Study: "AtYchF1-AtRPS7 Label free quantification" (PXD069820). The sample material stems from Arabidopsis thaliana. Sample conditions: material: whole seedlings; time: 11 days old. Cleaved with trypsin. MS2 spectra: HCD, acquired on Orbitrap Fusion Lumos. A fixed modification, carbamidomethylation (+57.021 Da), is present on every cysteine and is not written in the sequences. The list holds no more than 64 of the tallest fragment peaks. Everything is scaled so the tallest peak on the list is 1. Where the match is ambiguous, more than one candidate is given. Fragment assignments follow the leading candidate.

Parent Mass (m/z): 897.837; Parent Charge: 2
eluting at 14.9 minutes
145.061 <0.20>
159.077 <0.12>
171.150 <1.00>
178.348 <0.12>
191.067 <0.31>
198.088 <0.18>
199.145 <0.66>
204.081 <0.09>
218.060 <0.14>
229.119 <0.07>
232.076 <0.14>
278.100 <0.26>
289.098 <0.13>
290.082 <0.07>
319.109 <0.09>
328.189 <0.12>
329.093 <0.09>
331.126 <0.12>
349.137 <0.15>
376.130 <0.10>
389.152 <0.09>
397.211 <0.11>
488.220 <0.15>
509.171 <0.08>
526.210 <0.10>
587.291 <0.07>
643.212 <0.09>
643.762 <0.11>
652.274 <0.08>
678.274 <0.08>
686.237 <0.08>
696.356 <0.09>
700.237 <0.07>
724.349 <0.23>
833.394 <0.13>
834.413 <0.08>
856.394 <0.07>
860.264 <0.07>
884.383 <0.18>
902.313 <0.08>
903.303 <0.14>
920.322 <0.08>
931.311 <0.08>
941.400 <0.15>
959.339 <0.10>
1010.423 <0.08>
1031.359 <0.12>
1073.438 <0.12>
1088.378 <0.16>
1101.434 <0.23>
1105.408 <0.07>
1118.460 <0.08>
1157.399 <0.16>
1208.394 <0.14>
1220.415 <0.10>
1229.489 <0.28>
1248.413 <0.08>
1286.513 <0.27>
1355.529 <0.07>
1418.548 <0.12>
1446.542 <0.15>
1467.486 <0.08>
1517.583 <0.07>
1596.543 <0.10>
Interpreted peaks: {"int SG": 145.061, "int AS": 159.077, "a2": 171.150, "y2": 191.067, "b2": 199.145, "int CA-CO": 204.081, "int CG": 218.060, "int VE": 229.119, "int CA": 232.076, "y3": 278.100, "int CQ": 289.098, "int EC": 290.082, "int CAS": 319.109, "b3": 328.189, "y4-H2O": 331.126, "y4": 349.137, "int GCAS": 376.130, "int VEC": 389.152, "b4": 488.220, "y5": 509.171, "int ECVH": 526.210, "b5": 587.291, "b11 2+": 643.762, "a6": 696.356, "b6": 724.349, "b7": 884.383, "b8": 941.400, "a9": 1073.438, "b9": 1101.434, "y11": 1208.394, "b10": 1229.489, "b11": 1286.513, "a12": 1418.548, "b12": 1446.542, "y13": 1467.486, "b13": 1517.583, "y14": 1596.543}
Assignment: VVECVHCGCQGCASGD (0.99)
Mods: only the fixed ones
Chemical formula: C67H107N23O27S4
Monoisotopic mass: 1793.6590 Da
Share of listed intensity explained: 71%
Bonds covered: 13 of 15
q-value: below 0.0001
Source protein: (thale cress) hypothetical protein (At4g21110, A0A384L3G1)
Organism: Arabidopsis thaliana
Precursor neutral mass: 1793.659 Da